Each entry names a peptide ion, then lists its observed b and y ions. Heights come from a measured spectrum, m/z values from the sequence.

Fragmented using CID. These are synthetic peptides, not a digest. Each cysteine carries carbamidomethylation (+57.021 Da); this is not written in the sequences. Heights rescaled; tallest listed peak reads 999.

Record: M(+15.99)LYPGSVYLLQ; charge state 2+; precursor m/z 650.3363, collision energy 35
260.160 : 170 [y2]
261.127 : 150 [b2]
373.245 : 70 [y3]
424.190 : 879 [b3]
521.243 : 290 [b4]
536.308 : 350 [y4]
578.264 : 100 [b5]
635.376 : 160 [y5]
665.296 : 60 [b6]
764.365 : 310 [b7]
779.430 : 10 [y7]
876.483 : 999 [y8]
927.428 : 100 [b8]
1039.546 : 70 [y9]
1040.512 : 300 [b9]
1152.630 : 180 [y10]
1153.596 : 579 [b10]

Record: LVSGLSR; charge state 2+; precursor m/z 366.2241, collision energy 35
175.119 : 60 [y1]
213.160 : 380 [b2]
262.151 : 20 [y2]
300.192 : 50 [b3]
357.213 : 679 [b4]
375.235 : 20 [y3]
432.257 : 50 [y4]
470.297 : 20 [b5]
519.289 : 999 [y5]
618.357 : 30 [y6]

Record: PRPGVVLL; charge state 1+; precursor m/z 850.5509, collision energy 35
254.161 : 599 [b2]
344.254 : 20 [y3]
351.214 : 60 [b3]
408.235 : 70 [b4]
507.304 : 140 [b5]
597.397 : 999 [y6]
606.372 : 340 [b6]
719.456 : 969 [b7]
753.498 : 170 [y7]

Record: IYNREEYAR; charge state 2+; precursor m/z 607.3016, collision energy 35
175.119 : 100 [y1]
246.156 : 40 [y2]
277.155 : 70 [b2]
391.198 : 30 [b3]
409.219 : 829 [y3]
412.206 : 120 [y6++]
469.228 : 150 [y7++]
484.727 : 50 [b7++]
520.246 : 70 [b8++]
538.262 : 440 [y4]
547.299 : 210 [b4]
550.760 : 170 [y8++]
667.305 : 410 [y5]
676.341 : 340 [b5]
805.384 : 999 [b6]
823.406 : 20 [y6]
937.449 : 20 [y7]
968.447 : 290 [b7]
1039.484 : 719 [b8]

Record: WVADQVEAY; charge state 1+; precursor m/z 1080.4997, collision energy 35
357.192 : 20 [b3]
472.219 : 50 [b4]
600.278 : 110 [b5]
609.288 : 30 [y5]
699.346 : 310 [b6]
724.315 : 30 [y6]
795.352 : 60 [y7]
828.389 : 350 [b7]
894.420 : 10 [y8]
899.426 : 999 [b8]

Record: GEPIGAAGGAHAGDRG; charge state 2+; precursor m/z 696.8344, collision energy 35
232.140 : 20 [y2]
284.124 : 10 [b3]
404.189 : 40 [y4]
454.230 : 20 [b5]
475.226 : 60 [y5]
498.734 : 100 [y12++]
525.267 : 50 [b6]
596.304 : 70 [b7]
603.802 : 999 [y14++]
612.285 : 70 [y6]
653.325 : 30 [b8]
659.318 : 40 [b15++]
683.322 : 20 [y7]
740.343 : 60 [y8]
781.384 : 30 [b10]
797.365 : 210 [y9]
868.402 : 160 [y10]
918.443 : 50 [b11]
939.439 : 60 [y11]
989.480 : 40 [b12]
996.461 : 170 [y12]
1109.545 : 10 [y13]
1161.528 : 20 [b14]
1206.597 : 20 [y14]

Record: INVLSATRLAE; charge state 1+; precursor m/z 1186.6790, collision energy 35
440.287 : 20 [b4]
488.283 : 30 [y4]
527.319 : 20 [b5]
589.330 : 50 [y5]
598.356 : 110 [b6]
660.367 : 110 [y6]
699.404 : 50 [b7]
747.400 : 100 [y7]
855.505 : 999 [b8]
860.484 : 100 [y8]
959.552 : 170 [y9]
968.589 : 330 [b9]
1039.626 : 999 [b10]
1073.595 : 80 [y10]

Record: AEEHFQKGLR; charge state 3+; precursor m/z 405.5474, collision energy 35
173.116 : 230 [y3++]
175.119 : 20 [y1]
201.087 : 220 [b2]
237.163 : 20 [y4++]
288.203 : 10 [y2]
301.193 : 10 [y5++]
330.130 : 20 [b3]
345.224 : 240 [y3]
374.727 : 190 [y6++]
435.709 : 20 [b7++]
443.256 : 330 [y7++]
467.188 : 40 [b4]
473.319 : 100 [y4]
507.778 : 999 [y8++]
572.299 : 250 [y9++]
601.378 : 40 [y5]
614.257 : 30 [b5]
742.315 : 60 [b6]
748.446 : 60 [y6]

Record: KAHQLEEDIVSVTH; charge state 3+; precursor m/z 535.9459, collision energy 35
156.077 : 50 [y1]
257.124 : 130 [y2]
271.650 : 40 [y5++]
289.674 : 20 [b5++]
328.192 : 20 [y6++]
337.198 : 60 [b3]
354.195 : 160 [b6++]
356.193 : 110 [y3]
418.717 : 150 [b7++]
443.225 : 719 [y4]
450.227 : 30 [y8++]
465.257 : 40 [b4]
476.230 : 999 [b8++]
542.293 : 450 [y5]
571.290 : 20 [y10++]
578.341 : 60 [b5]
582.306 : 400 [b10++]
625.822 : 80 [b11++]
635.320 : 20 [y11++]
655.377 : 130 [y6]
675.357 : 30 [b12++]
703.849 : 40 [y12++]
707.383 : 70 [b6]
725.880 : 110 [b13++]
739.368 : 40 [y13++]
770.404 : 120 [y7]
836.426 : 60 [b7]
899.447 : 60 [y8]
951.453 : 140 [b8]
1028.490 : 20 [y9]
1064.537 : 80 [b9]

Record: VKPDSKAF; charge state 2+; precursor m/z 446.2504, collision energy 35
166.086 : 100 [y1]
226.629 : 20 [y4++]
228.171 : 230 [b2]
237.123 : 40 [y2]
328.192 : 10 [b6++]
332.669 : 80 [y6++]
363.711 : 120 [b7++]
365.218 : 20 [y3]
440.250 : 110 [b4]
452.250 : 50 [y4]
527.282 : 20 [b5]
655.377 : 60 [b6]
664.330 : 999 [y6]
726.414 : 30 [b7]

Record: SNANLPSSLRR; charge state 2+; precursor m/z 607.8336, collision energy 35
175.119 : 139 [y1]
202.082 : 222 [b2]
273.119 : 222 [b3]
331.220 : 166 [y2]
358.214 : 305 [y6++]
387.162 : 361 [b4]
414.756 : 194 [y7++]
444.304 : 55 [y3]
471.778 : 305 [y8++]
500.246 : 583 [b5]
507.296 : 527 [y9++]
520.778 : 83 [b10++]
531.336 : 55 [y4]
564.318 : 194 [y10++]
618.368 : 55 [y5]
684.331 : 55 [b7]
715.421 : 999 [y6]
771.363 : 83 [b8]
828.505 : 111 [y7]
884.447 : 55 [b9]
942.548 : 55 [y8]
1013.585 : 83 [y9]
1040.548 : 721 [b10]

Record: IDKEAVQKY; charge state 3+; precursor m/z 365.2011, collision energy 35
182.081 : 20 [y1]
229.118 : 20 [b2]
269.155 : 20 [y4++]
279.150 : 20 [b5++]
310.176 : 20 [y2]
328.684 : 40 [b6++]
433.243 : 110 [y7++]
438.235 : 90 [y3]
490.756 : 999 [y8++]
537.303 : 20 [y4]
557.293 : 20 [b5]

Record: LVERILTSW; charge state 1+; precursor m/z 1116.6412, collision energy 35
498.303 : 400 [b4]
506.261 : 40 [y4]
611.388 : 120 [b5]
724.472 : 120 [b6]
775.446 : 999 [y6]
825.519 : 140 [b7]
904.489 : 80 [y7]
912.551 : 400 [b8]
1003.557 : 40 [y8]